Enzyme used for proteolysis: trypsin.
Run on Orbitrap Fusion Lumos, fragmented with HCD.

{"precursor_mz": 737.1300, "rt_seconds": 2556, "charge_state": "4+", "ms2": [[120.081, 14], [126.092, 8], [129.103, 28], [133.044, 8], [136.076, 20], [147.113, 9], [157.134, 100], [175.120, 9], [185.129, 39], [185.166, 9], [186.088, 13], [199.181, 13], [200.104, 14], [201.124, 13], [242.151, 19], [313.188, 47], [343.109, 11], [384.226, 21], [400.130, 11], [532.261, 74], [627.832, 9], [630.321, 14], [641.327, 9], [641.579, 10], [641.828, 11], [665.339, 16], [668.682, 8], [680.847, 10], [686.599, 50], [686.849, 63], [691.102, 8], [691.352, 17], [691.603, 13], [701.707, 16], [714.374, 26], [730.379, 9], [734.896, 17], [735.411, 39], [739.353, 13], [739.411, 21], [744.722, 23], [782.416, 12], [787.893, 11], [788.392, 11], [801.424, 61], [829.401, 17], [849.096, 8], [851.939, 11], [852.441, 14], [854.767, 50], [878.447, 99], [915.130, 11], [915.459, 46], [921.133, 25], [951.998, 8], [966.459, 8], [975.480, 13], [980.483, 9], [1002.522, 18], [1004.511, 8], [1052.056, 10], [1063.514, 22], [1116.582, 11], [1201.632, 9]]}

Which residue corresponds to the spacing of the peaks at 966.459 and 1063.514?
Gap 97.055: proline (P), residue mass 97.053.

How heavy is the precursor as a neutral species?
From (m/z − 1.00728) × 4 we get 2944.491 Da.

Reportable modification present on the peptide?
Yes. What should be reported: carbamidomethylation on C5, deamidation on N21 and carbamidomethylation on C23.

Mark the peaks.
m/z 147.113: y1 +K
m/z 829.401: y7
m/z 966.459: y8 +H
m/z 1063.514: y9 +P
m/z 532.261: y9 2+
m/z 630.321: y11 2+ +PV
m/z 680.847: y12 2+ +T
m/z 730.379: y13 2+ +V
m/z 787.893: y14 2+ +D
m/z 851.939: y15 2+ +K
m/z 951.998: y17 2+ +SI
m/z 1002.522: y18 2+ +T
m/z 668.682: y18 3+
m/z 1052.056: y19 2+ +V
m/z 701.707: y19 3+
m/z 782.416: y21 3+ +LE
m/z 1201.632: y22 2+ +G
m/z 801.424: y22 3+
m/z 854.767: y23 3+ +C(+57.02)
m/z 878.447: y24 3+ +A
m/z 921.133: y25 3+ +Q
m/z 691.102: y25 4+
m/z 185.129: b2 +AL
m/z 313.188: b3 +Q
m/z 384.226: b4 +A
m/z 1116.582: b21 2+
m/z 744.722: b21 3+
m/z 129.103: y1-H2O
m/z 157.134: a2
m/z 200.104: QA internal
m/z 201.124: VT internal
m/z 242.151: LQ internal
m/z 133.044: Imm-C(cam)
m/z 691.352: y25 4+ 13C
m/z 691.603: y25 4+ 13C2
m/z 788.392: y14 2+ 13C
m/z 852.441: y15 2+ 13C

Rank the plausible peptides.
ALQAC(+57.02)GLEVTSIKDVTPVPHN(+0.98)GC(+57.02)RPPK [98%]